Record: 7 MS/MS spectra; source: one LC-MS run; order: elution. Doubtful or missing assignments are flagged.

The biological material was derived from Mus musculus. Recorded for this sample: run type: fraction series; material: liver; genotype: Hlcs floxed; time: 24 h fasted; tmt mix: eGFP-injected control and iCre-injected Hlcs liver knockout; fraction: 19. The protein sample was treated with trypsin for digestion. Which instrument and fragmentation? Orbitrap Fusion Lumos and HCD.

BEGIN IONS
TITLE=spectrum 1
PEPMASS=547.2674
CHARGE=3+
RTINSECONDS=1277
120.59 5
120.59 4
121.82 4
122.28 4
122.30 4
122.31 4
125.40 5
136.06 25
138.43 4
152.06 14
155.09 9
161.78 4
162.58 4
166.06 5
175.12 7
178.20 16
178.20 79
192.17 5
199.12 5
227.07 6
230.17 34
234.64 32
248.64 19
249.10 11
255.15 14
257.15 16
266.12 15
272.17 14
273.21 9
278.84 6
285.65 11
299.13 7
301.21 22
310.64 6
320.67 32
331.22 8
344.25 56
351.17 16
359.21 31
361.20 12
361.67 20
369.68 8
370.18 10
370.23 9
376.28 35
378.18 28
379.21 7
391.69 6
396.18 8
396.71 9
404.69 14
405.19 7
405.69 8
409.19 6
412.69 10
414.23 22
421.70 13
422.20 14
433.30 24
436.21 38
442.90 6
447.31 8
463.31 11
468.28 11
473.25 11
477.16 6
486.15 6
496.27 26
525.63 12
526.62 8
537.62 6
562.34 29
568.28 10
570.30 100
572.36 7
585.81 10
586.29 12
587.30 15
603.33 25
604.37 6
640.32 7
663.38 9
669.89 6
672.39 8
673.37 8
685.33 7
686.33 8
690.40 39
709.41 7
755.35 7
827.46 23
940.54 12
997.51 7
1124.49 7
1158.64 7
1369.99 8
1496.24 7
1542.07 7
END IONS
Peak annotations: none
Top hit: no confident match

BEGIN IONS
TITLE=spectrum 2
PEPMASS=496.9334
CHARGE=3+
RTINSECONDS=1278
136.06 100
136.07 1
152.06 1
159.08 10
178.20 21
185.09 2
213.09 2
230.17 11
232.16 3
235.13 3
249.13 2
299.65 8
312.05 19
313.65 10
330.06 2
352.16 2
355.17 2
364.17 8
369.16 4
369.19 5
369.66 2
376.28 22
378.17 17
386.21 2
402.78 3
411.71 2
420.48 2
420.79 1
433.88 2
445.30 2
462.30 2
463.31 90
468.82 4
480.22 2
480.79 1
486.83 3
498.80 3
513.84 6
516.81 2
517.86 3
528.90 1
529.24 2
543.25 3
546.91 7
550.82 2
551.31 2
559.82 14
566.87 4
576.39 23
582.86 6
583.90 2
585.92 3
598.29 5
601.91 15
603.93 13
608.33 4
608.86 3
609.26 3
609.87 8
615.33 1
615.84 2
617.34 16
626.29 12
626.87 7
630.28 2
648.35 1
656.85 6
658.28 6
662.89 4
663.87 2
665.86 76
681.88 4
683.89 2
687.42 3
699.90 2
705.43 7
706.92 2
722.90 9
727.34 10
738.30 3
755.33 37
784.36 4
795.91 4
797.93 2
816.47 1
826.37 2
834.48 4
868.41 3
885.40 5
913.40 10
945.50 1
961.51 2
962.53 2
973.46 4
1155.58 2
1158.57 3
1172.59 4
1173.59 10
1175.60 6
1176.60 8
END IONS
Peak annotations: 376.28 is y1, 463.31 is y2, 232.16 is y2++, 576.39 is y3, 705.43 is y4, 834.48 is y5, 962.53 is y6, 559.82 is y7++, 617.34 is y8++, 665.86 is y9++, 159.08 is b2, 784.36 is b7, 913.40 is b8, 445.30 is y2-H2O, 687.42 is y4-H2O, 816.47 is y5-H2O, 945.50 is y6-NH3, 550.82 is y7-H2O++, 551.31 is y7-NH3++, 608.33 is y8-H2O++, 656.85 is y9-H2O++, 885.40 is a8, 369.19 is internal PDR, 529.24 is internal DRQE, 543.25 is internal RQEE, 626.29 is internal PDRQE, 755.33 is internal PDRQEE, 230.17 is cleaved tag
Top hit: SAPDRQEEISK[TMT6plex]
Estimated confidence: secure
Mods: a TMT 6/10/11-plex tag on K11
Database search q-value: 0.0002

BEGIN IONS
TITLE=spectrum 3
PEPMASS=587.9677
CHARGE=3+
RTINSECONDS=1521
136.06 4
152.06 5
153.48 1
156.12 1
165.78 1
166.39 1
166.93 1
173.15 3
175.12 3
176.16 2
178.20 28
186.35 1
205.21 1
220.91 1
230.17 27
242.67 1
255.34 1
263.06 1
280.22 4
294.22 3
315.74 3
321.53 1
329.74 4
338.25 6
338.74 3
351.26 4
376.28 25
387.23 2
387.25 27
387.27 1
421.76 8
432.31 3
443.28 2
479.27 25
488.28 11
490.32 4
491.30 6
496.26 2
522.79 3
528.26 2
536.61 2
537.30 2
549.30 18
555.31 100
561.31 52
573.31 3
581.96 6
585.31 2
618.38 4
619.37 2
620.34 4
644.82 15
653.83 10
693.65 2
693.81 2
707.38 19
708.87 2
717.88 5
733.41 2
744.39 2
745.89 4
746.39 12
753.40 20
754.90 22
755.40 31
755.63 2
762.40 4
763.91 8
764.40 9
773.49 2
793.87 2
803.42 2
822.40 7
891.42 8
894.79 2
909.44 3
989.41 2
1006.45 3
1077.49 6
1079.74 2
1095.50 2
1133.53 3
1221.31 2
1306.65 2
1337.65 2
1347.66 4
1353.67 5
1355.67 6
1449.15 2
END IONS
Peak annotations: 376.28 is y1, 491.30 is y2, 620.34 is y3, 707.38 is y4, 822.40 is y5, 294.22 is b1++, 329.74 is b2++, 773.49 is b3, 387.25 is b3++, 528.26 is b5++, 693.81 is b8++, 891.42 is y6-H3PO4, 1006.45 is y7-H3PO4, 1077.49 is y8-H3PO4, 421.76 is b4-H3PO4++, 479.27 is b5-H3PO4++, 522.79 is b6-H3PO4++, 644.82 is b8-H3PO4++, 555.31 is p-H3PO4+++, 581.96 is p-H2O+++, 230.17 is cleaved tag
Top hit: [TMT6plex]-K[TMT6plex]ADS[Phospho]DSEDK[TMT6plex]
Estimated confidence: secure
Mods: a TMT 6/10/11-plex tag on the N-terminus, a TMT 6/10/11-plex tag on K1, phosphorylation on S4 and a TMT 6/10/11-plex tag on K9
Protein's organism: Mus musculus

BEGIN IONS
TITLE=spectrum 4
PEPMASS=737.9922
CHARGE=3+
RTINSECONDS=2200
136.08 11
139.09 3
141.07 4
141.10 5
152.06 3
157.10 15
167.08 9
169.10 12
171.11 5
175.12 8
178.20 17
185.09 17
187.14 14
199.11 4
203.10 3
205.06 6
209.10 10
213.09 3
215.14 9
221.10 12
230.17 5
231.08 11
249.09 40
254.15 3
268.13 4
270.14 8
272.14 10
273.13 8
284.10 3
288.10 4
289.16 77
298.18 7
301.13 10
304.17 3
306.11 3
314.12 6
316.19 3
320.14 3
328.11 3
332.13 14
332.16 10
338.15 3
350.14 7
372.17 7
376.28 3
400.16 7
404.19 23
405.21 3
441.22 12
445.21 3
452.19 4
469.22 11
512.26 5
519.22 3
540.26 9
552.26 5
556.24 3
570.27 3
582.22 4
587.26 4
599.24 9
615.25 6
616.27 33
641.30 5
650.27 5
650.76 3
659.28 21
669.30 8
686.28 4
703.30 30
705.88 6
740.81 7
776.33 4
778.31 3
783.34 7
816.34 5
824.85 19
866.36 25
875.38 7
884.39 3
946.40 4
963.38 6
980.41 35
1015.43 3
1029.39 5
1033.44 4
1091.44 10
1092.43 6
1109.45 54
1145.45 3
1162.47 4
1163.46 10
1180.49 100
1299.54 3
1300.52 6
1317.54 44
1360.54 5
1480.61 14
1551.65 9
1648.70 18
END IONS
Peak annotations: 175.12 is y1, 289.16 is y2, 404.19 is y3, 519.22 is y4, 616.27 is y5, 703.30 is y6, 866.36 is y7, 980.41 is y8, 1109.45 is y9, 1180.49 is y10, 1317.54 is y11, 659.28 is y11++, 1480.61 is y12, 740.81 is y12++, 1551.65 is y13, 776.33 is y13++, 1648.70 is y14, 824.85 is y14++, 875.38 is y15++, 249.09 is b2, 350.14 is b3, 272.14 is y2-NH3, 599.24 is y5-NH3, 686.28 is y6-NH3, 963.38 is y8-NH3, 1091.44 is y9-H2O, 1092.43 is y9-NH3, 1162.47 is y10-H2O, 1163.46 is y10-NH3, 1299.54 is y11-H2O, 1300.52 is y11-NH3, 650.27 is y11-H2O++, 650.76 is y11-NH3++, 816.34 is y14-NH3++, 185.09 is b2-CH4SO, 231.08 is b2-H2O, 332.13 is b3-H2O, 445.21 is b4-H2O, 221.10 is a2, 141.10 is internal PA-CO, 169.10 is internal PA, 171.11 is internal TP-CO, 187.14 is internal TL-CO, 199.11 is internal TP, 203.10 is internal TT, 209.10 is internal HA, 213.09 is internal PD, 215.14 is internal TL, 270.14 is internal TPA, 273.13 is internal YH-CO, 298.18 is internal TTL-H2O, 301.13 is internal YH, 316.19 is internal TTL, 320.14 is internal HAE-H2O, 328.11 is internal PDD, 332.16 is internal PAY, 338.15 is internal HAE, 372.17 is internal AYH, 452.19 is internal HAEN, 469.22 is internal PAYH, 540.26 is internal PAYHA, 669.30 is internal PAYHAE, 136.08 is imm Y
Top hit: M[Oxidation]TTLTPAYHAENYSPDDNR
Estimated confidence: secure
Mods: oxidation on M1
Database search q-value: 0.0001
Protein's organism: Mus musculus

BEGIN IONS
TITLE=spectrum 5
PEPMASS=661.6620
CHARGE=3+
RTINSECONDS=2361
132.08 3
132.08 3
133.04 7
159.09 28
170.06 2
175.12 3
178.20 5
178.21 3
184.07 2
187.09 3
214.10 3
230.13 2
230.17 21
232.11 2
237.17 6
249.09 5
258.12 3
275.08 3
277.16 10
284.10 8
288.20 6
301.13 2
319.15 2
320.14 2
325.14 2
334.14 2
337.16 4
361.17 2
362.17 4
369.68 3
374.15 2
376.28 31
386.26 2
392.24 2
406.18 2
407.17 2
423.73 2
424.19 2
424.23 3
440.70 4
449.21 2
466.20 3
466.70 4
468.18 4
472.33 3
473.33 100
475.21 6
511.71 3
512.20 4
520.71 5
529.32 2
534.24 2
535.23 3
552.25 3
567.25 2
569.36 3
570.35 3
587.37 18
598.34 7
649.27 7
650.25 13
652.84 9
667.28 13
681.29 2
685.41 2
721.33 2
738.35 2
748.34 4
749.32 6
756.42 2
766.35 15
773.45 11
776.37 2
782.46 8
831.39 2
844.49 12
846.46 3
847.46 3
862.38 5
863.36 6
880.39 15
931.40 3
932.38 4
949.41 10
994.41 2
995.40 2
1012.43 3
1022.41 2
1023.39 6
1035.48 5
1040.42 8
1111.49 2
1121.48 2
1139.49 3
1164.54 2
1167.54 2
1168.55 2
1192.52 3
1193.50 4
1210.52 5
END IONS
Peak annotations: 376.28 is y1, 473.33 is y2, 237.17 is y2++, 587.37 is y3, 773.45 is y4, 844.49 is y5, 337.16 is b3, 424.19 is b4, 552.25 is b5, 667.28 is b6, 334.14 is b6++, 766.35 is b7, 880.39 is b8, 440.70 is b8++, 1040.42 is b9, 520.71 is b9++, 1139.49 is b10, 1210.52 is b11, 569.36 is y3-H2O, 570.35 is y3-NH3, 756.42 is y4-NH3, 319.15 is b3-H2O, 320.14 is b3-NH3, 406.18 is b4-H2O, 407.17 is b4-NH3, 534.24 is b5-H2O, 535.23 is b5-NH3, 649.27 is b6-H2O, 650.25 is b6-NH3, 325.14 is b6-H2O++, 748.34 is b7-H2O, 749.32 is b7-NH3, 862.38 is b8-H2O, 863.36 is b8-NH3, 1022.41 is b9-H2O, 1023.39 is b9-NH3, 511.71 is b9-H2O++, 512.20 is b9-NH3++, 1121.48 is b10-H2O, 1192.52 is b11-H2O, 1193.50 is b11-NH3, 738.35 is a7, 1012.43 is a9, 1111.49 is a10, 230.13 is internal AW-CO, 258.12 is internal AW, 275.08 is internal NC[Carbamidomethyl], 301.13 is internal WN, 374.15 is internal VNC[Carbamidomethyl], 468.18 is internal HSQD, 133.04 is imm C(cam), 159.09 is imm W, 230.17 is cleaved tag
Top hit: QAHSQDVNC[Carbamidomethyl]VAWNPK[TMT6plex]
Estimated confidence: secure
Mods: carbamidomethylation on C9 and a TMT 6/10/11-plex tag on K15
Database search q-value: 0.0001
Protein's organism: Mus musculus

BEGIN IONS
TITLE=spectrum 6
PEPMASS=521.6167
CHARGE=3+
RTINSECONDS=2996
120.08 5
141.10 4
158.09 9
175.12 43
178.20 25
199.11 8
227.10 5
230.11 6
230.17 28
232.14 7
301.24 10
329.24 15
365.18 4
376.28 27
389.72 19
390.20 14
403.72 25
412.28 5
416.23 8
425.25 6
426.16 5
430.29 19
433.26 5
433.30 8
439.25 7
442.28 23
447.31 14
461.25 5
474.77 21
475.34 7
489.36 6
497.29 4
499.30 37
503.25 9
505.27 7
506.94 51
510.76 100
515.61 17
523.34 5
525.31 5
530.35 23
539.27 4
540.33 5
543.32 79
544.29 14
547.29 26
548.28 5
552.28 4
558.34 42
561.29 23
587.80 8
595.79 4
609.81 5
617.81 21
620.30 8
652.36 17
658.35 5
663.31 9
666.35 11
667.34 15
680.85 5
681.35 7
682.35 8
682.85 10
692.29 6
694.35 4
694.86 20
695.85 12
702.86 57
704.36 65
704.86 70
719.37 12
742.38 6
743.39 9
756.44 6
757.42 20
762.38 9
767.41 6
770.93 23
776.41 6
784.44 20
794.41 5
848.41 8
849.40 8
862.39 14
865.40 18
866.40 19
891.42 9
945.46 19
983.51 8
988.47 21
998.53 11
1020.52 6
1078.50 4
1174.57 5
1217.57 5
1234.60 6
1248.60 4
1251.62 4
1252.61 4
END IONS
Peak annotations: 175.12 is y1, 232.14 is y2, 442.28 is y4, 543.32 is y5, 658.35 is y6, 757.42 is y7, 503.25 is y9++, 1234.60 is y11, 617.81 is y11++, 329.24 is b1, 430.29 is b2, 558.34 is b3, 1020.52 is b7, 158.09 is y1-NH3, 425.25 is y4-NH3, 525.31 is y5-H2O, 891.42 is y8-NH3, 988.47 is y9-NH3, 1217.57 is y11-NH3, 412.28 is b2-H2O, 540.33 is b3-H2O, 301.24 is a1, 530.35 is a3, 515.61 is p-H2O+++, 230.17 is cleaved tag
Top hit: [TMT6plex]-VTQPEVDTPLGR with a sodium ion in place of a proton (+21.982 Da); the site is not settled
Estimated confidence: probable
Protein's organism: Mus musculus

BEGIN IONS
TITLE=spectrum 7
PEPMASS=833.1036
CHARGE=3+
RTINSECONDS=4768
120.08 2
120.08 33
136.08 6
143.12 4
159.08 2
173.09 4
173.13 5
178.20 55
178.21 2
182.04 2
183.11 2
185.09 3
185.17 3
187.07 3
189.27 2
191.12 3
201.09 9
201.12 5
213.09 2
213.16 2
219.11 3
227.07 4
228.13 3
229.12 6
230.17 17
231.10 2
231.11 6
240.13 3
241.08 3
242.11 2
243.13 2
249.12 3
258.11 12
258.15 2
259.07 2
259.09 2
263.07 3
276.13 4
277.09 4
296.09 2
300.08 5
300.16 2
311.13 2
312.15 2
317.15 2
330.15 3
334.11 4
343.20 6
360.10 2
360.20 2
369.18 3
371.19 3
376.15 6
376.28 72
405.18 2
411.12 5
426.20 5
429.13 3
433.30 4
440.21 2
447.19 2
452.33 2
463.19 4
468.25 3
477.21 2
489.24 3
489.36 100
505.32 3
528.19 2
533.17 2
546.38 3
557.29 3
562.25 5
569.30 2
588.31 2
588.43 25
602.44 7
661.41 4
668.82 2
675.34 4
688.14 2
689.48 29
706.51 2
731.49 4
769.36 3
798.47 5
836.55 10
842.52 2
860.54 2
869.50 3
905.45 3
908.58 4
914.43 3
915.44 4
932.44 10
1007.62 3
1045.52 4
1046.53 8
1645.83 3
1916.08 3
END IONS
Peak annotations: 376.28 is y1, 489.36 is y2, 588.43 is y3, 689.48 is y4, 836.55 is y5, 201.09 is b2, 258.11 is b3, 371.19 is b4, 557.29 is b6, 932.44 is b9, 1045.52 is b10, 440.21 is b5-H2O, 914.43 is b9-H2O, 173.09 is a2, 343.20 is a4, 159.08 is internal SA, 173.13 is internal IS-CO, 183.11 is internal IS-H2O, 185.17 is internal VI-CO, 187.07 is internal EG, 191.12 is internal AF-CO, 201.12 is internal IS, 213.16 is internal VI, 219.11 is internal AF, 229.12 is internal VE, 231.11 is internal FT-H2O, 240.13 is internal GIS-H2O, 249.12 is internal FT, 258.15 is internal GIS, 259.07 is internal EM[Oxidation]-H2O, 277.09 is internal EM[Oxidation], 300.16 is internal EGI, 360.10 is internal EDD, 360.20 is internal M[Oxidation]VI, 376.15 is internal VEM[Oxidation], 463.19 is internal SVEM[Oxidation], 489.24 is internal EM[Oxidation]VI, 120.08 is imm F, 230.17 is cleaved tag, 915.44 is b9-H2O iso1
Top hit: AEGISVEM[Oxidation]VIVEDDSAFTVLK[TMT6plex]
Estimated confidence: secure
Mods: oxidation on M8 and a TMT 6/10/11-plex tag on K21
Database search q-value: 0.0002
Protein's organism: Mus musculus